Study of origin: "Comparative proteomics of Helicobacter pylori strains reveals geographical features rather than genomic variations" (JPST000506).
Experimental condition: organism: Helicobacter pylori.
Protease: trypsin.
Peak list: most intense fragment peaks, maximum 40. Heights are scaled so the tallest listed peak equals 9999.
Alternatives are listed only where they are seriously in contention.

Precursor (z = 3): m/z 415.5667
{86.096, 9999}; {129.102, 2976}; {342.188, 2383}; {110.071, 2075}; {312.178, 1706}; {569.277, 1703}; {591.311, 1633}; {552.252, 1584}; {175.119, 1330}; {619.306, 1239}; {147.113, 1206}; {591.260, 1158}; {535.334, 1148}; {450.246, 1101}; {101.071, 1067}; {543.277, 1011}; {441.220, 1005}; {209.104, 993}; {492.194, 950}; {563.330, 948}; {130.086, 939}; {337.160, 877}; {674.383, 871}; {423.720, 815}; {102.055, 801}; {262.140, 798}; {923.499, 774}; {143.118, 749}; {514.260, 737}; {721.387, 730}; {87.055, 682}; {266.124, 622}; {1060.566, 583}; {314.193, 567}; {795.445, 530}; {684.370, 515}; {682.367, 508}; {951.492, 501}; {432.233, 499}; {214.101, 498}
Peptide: IAHQLLQEHR
Probability: 0.99
Mods: none
Precursor mass error: -0.2 ppm
Matched intensity: 59%
Protein: Dephospho-CoA kinase (coaE, O25502)
Protein's organism: Helicobacter pylori
Residues the ladder does not order: I1-A2
Ion assignments:
- 175.119: y1
- 312.178: y2
- 441.220: y3
- 569.277: y4
- 682.367: y5
- 795.445: y6
- 923.499: y7
- 1060.566: y8
- 450.246: b4
- 563.330: b5
- 552.252: y4-NH3
- 432.233: b4-H2O
- 535.334: a5
- 209.104: AH internal
- 266.124: HQ internal
- 337.160: AHQ internal
- 86.096: L/I immonium
- 101.071: Q immonium
- 102.055: E immonium
- 110.071: H immonium